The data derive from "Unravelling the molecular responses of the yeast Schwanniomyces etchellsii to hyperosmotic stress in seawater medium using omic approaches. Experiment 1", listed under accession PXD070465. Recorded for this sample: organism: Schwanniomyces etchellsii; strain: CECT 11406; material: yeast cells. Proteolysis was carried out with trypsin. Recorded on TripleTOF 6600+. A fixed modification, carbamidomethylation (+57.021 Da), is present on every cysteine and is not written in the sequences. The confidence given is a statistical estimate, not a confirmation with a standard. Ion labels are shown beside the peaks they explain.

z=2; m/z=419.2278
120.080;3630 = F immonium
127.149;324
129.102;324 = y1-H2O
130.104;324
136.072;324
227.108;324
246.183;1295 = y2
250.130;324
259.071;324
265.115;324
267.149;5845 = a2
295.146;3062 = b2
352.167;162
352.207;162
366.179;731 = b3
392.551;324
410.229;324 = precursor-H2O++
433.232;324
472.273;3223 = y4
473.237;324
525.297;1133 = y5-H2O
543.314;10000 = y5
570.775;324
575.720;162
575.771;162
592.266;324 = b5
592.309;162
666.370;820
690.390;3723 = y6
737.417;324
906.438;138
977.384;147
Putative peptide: FFAPEVK
Posterior probability: 95%
Molecular formula: C42H60N8O10; Calculated mass: 836.4432 Da; Mass error: -2.6 ppm; Explained intensity: 85%; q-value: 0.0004; Measured neutral mass: 836.441 Da